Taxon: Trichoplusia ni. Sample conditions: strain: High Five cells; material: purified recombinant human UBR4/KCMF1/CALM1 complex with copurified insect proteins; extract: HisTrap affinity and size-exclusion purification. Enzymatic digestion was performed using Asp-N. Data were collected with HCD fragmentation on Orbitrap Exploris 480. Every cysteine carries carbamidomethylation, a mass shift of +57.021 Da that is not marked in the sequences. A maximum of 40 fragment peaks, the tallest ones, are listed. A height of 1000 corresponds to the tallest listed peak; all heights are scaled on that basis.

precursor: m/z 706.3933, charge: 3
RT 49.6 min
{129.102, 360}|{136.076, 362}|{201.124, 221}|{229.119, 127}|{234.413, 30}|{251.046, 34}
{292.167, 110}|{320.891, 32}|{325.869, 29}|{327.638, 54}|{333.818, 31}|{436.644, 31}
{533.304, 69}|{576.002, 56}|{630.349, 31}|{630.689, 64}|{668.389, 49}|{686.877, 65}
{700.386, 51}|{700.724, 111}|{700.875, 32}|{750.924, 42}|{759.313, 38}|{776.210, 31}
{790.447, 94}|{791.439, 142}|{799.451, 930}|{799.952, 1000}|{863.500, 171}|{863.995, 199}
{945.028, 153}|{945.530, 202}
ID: DLYKPKLHYLSRRNNIS
Posterior probability: 0.90
Mods: none; Precursor error: +1.8 ppm; Matched intensity: 79%
What each peak is:
  686.877 y11 2+
  750.924 y12 2+
  799.451 y13 2+
  863.500 y14 2+
  576.002 y14 3+
  945.028 y15 2+
  229.119 b2
  790.447 y13-H2O 2+
  201.124 a2
  700.386 precursor-H2O 3+
  700.724 precursor-NH3 3+
  292.167 internal-YK
  136.076 imm. Y
  799.952 y13 2+ isotope
  863.995 y14 2+ isotope
  945.530 y15 2+ isotope